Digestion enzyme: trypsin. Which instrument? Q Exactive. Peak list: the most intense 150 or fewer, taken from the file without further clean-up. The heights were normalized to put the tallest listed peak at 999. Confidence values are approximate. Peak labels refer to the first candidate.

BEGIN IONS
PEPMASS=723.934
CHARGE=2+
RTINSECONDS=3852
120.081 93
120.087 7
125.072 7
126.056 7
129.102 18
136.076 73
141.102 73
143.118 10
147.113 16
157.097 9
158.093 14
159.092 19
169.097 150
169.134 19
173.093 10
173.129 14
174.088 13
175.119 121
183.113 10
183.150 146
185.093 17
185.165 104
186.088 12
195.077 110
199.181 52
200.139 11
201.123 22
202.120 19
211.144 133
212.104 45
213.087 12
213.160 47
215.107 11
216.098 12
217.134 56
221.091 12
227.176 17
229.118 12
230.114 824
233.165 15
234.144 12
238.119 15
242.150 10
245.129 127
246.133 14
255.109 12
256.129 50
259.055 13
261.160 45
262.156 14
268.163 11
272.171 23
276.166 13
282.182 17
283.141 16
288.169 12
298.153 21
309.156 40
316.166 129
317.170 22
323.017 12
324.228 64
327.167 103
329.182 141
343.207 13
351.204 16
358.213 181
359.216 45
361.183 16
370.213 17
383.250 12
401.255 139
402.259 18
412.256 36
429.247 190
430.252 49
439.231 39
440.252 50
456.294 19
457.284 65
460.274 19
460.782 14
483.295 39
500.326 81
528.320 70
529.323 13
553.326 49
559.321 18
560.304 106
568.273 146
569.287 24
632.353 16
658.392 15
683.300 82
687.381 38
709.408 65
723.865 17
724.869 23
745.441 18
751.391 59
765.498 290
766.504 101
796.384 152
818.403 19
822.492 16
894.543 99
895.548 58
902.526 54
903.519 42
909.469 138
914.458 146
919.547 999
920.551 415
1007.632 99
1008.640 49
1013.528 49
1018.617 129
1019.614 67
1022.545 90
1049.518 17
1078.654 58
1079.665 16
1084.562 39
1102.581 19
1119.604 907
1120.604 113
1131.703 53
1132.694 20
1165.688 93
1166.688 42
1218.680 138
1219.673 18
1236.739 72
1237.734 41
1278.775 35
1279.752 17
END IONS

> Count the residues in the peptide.
Residue count: 14.

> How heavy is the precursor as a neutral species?
That works out to 1445.853 Da: (m/z − 1.00728) × 2.

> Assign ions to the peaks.
175.12 y1, 553.33 y5, 709.41 y7, 822.49 y8, 919.55 y9, 460.27 y9^2, 1018.62 y10, 1131.70 y11, 1278.78 y12, 169.10 b2, 316.17 b3, 429.25 b4, 528.32 b5, 894.54 b9, 158.09 y1-17, 902.53 y9-17, 298.15 b3-18, 141.10 a2, 288.17 a3, 401.26 a4, 500.33 a5, 268.16 int. PLG, 358.21 int. PFL, 457.28 int. PFLV, 120.08 Imm-F, 317.17 b3+i, 359.22 int. PFL+i, 402.26 a4+i, 430.25 b4+i, 460.78 y9^2+i, 529.32 b5+i, 895.55 b9+i, 903.52 y9-17+i, 920.55 y9+i, 1019.61 y10+i, 1132.69 y11+i

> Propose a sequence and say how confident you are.
APFLVPLGVGAHLR - 99%
Probable second peptide in the scan: YGGSAVYFANIMR (2+), giving 221.09 b2, 751.39 y6, 914.46 y7, 1013.53 y8, 1084.56 y9